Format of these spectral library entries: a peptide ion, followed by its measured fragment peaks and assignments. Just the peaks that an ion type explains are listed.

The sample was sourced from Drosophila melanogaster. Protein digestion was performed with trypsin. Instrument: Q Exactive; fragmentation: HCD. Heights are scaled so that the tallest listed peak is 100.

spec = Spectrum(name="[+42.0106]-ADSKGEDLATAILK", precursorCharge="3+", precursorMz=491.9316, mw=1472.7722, mzs=[129.102, 745.297, 114.055, 147.113, 616.402, 260.196, 545.365, 444.317, 130.086, 286.175, 373.279, 1030.570, 357.213, 102.055], intensities=[100, 34, 29, 27, 25, 25, 20, 12, 11, 11, 9, 8, 7, 6], assignment=["y1-18", "b7", "b1", "y1", "y6", "y2", "y5", "y4", "y1-17", "int(LAT)", "y3", "y10", "int(LATA)", "imm E"])
Confidence in the match: 99%

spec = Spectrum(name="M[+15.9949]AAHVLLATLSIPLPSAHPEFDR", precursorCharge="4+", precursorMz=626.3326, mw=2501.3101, mzs=[528.247, 183.149, 663.308, 1055.488, 120.081, 110.071, 201.123, 211.143, 314.206, 823.448, 175.119, 173.128, 639.327, 752.411, 633.315, 906.487, 393.186, 1106.599, 526.240, 453.743, 800.364, 958.429, 924.494, 462.753], intensities=[100, 44, 43, 41, 33, 33, 25, 22, 21, 20, 17, 16, 15, 15, 15, 13, 11, 11, 10, 10, 9, 8, 8, 7], assignment=["y9^2", "int(IP-28)", "y5", "y9", "imm F", "imm H", "int(LS)", "int(IP)", "int(LSI)", "b8", "y1", "int(LS-28)", "b6", "b7", "y11^2", "b9-18", "int(PSAH)", "b11-18", "b5", "b9-18^2", "y6", "y8", "b9", "b9^2"])
Confidence in the match: 98%